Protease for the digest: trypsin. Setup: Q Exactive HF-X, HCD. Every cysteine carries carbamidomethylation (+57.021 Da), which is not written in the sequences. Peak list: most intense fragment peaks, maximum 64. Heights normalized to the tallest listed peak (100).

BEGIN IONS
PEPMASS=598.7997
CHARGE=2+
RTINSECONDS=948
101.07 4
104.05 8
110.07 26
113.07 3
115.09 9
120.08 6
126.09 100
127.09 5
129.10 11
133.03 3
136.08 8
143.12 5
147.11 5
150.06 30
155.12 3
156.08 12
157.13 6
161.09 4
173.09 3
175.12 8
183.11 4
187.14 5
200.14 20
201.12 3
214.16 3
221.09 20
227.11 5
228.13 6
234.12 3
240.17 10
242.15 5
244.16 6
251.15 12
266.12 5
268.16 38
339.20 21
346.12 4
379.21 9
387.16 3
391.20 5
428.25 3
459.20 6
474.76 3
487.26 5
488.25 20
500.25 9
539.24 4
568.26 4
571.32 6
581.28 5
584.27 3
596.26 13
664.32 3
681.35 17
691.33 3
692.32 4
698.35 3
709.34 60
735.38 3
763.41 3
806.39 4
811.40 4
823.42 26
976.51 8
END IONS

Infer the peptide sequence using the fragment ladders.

The precursor at m/z 598.7997, charge 2+, has a neutral mass of 1195.585 Da.

y ions read from the C-terminal end; the starting point is water plus a proton (19.018):
y1 150.06: +131.04 = M
y2 221.09: +71.03 = A
y? 391.20: +170.11 = a gap, perhaps A + V, or G + L/I
y? 488.25: +97.05 = P
Spacing between the final y ion and MH+: 708.34 = residues left unassigned

Reading from the N-terminal end, the b series starts at a proton (1.007):
b2 251.15: +250.14 = a gap, perhaps H + L/I
b3 379.21: +128.06 = Q
b4 539.24: +160.03 = C(+57.02)
b5 596.26: +57.02 = G
b6 709.34: +113.08 = L/I
b7 806.39: +97.05 = P
b? 976.51: +170.12 = a gap, perhaps A + V, or G + L/I
Last b -> MH+ - H2O (whole peptide): 202.07 = a gap, perhaps A + M, or D + S

Sequence with mass gaps: [gap 250.14]QCGLP[gap 170.12]AM. Read L as L or I.

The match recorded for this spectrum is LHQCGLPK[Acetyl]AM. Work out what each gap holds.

250.14 = LH (calculated 250.143)
170.12 = K[Acetyl] (calculated 170.106)
Peptide mass: 1195.584 Da (calculated).

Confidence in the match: 99%
Peaks accounted for: 126.09 K(ac)-NH3 immonium; 709.34 b6; 268.16 internal GLP; 150.06 y1; 110.07 H immonium; 339.20 internal PK[Acetyl]A; 221.09 y2; 488.25 y4; 681.35 a6; 596.26 b5; 251.15 b2; 379.21 b3; 104.05 M immonium; 976.51 b8; 459.20 internal QCGL; 391.20 y3; 143.12 K(ac) immonium; 692.32 b6-NH3; 346.12 internal QCG; 568.26 a5; 101.07 Q immonium; 539.24 b4; 806.39 b7; 691.33 b6-H2O